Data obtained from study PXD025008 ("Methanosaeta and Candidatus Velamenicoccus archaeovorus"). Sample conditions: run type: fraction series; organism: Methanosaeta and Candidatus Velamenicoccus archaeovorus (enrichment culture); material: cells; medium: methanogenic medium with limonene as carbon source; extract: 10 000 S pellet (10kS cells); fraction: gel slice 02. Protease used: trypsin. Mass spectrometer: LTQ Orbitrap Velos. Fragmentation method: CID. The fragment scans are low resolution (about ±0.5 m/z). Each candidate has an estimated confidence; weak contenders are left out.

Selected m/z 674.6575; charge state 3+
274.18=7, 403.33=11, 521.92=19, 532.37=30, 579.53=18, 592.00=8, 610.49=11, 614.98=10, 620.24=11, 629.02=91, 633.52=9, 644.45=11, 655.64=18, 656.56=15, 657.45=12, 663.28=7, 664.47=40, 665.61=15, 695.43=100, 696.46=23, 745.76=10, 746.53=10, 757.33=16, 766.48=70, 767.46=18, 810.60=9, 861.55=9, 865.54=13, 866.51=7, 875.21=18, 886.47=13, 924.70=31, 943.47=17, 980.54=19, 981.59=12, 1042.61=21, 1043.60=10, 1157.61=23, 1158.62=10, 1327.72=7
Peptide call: NWNTQIEGVDVAYEEVR, probability 99%
Chemical formula: C88H132N24O31; Share of listed intensity explained: 86%; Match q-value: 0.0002; Precursor neutral mass: 2020.951 Da; Stretches of unproven order: N1-W2, N3-Q5
Peak annotations:
274.18=7 <y2>, 403.33=11 <y3>, 521.92=19 <b9^2+>, 532.37=30 <y4>, 579.53=18 <b10^2+>, 592.00=8 <unassigned>, 610.49=11 <unassigned>, 614.98=10 <unassigned>, 620.24=11 <unassigned>, 629.02=91 <b11^2+>, 633.52=9 <y11^2+>, 644.45=11 <b5>, 655.64=18 <b12-H2O^2+>, 656.56=15 <unassigned>, 657.45=12 <unassigned>, 663.28=7 <unassigned>, 664.47=40 <b12^2+>, 665.61=15 <unassigned>, 695.43=100 <y5>, 696.46=23 <y5 13C>, 745.76=10 <unassigned>, 746.53=10 <unassigned>, 757.33=16 <b6>, 766.48=70 <y6>, 767.46=18 <y6 13C>, 810.60=9 <b14^2+>, 861.55=9 <y15^2+>, 865.54=13 <y7>, 866.51=7 <y7 13C>, 875.21=18 <b15^2+>, 886.47=13 <b7>, 924.70=31 <b16^2+>, 943.47=17 <b8>, 980.54=19 <y8>, 981.59=12 <y8 13C>, 1042.61=21 <b9>, 1043.60=10 <b9 13C>, 1157.61=23 <b10>, 1158.62=10 <b10 13C>, 1327.72=7 <b12>